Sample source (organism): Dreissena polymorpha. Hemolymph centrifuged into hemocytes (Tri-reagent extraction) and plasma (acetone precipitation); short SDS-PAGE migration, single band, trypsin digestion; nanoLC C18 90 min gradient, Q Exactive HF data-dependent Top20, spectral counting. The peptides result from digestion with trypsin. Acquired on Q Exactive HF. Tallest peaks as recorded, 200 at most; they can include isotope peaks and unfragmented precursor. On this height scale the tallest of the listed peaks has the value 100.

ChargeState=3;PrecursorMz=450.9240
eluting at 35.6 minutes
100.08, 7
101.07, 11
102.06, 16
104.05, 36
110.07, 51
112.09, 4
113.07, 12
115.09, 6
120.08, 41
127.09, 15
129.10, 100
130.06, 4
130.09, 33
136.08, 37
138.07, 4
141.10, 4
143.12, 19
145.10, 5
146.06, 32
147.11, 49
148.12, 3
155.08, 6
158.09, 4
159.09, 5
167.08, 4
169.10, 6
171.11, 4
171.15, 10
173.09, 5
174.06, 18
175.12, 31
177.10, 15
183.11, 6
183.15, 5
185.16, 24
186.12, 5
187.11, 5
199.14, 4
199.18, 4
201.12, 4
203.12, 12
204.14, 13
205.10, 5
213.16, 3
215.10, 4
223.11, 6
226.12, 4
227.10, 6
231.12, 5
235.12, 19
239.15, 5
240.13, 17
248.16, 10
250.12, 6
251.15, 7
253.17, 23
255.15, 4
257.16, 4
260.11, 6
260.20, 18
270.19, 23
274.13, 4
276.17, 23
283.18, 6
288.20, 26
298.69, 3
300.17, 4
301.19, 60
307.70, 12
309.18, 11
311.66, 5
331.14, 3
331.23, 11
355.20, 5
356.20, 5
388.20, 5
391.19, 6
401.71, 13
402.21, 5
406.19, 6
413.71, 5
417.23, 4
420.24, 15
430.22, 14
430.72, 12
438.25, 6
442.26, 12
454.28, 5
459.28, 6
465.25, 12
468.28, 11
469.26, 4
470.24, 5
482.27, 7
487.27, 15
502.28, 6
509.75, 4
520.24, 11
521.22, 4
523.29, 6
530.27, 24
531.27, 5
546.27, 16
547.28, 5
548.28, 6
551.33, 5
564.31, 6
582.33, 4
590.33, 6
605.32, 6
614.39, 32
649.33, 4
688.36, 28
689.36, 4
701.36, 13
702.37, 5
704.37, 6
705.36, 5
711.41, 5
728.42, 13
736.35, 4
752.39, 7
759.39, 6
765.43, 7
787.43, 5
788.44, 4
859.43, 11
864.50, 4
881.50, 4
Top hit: KQMVVDVLHPGK 0.99
Monoisotopic mass: 1349.7489 Da | Explained intensity: 38% | Bond coverage: 10 of 11 | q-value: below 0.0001 | Observed mass: 1349.750 Da | Order not shown by the fragments: K1-Q2
Annotation: 101.07 imm Q | 104.05 imm M | 110.07 imm H | 120.08 b2-H2O^2+ | 129.10 y1-H2O | 130.09 y1-NH3 | 147.11 y1 | 148.12 y1 M+1 | 186.12 y2-H2O | 187.11 y2-NH3 | 204.14 y2 | 239.15 b2-H2O | 240.13 b2-NH3 | 257.16 b2 | 276.17 y5^2+ | 283.18 y3-H2O | 301.19 y3 | 388.20 b3 | 420.24 y4-H2O | 438.25 y4 | 465.25 int(DVLH) | 469.26 b4-H2O | 470.24 b4-NH3 | 487.27 b4 | 551.33 y5 | 701.36 b6 | 702.37 b6 M+1 | 765.43 y7 | 864.50 y8
Looks chimeric with: LRM[Oxidation]EVNMQALK, charge 3, m/z 450.24; its peaks: 260.20 y2 | 270.19 b2 | 331.23 y3 | 417.23 b3 | 546.27 b4 | 704.37 y6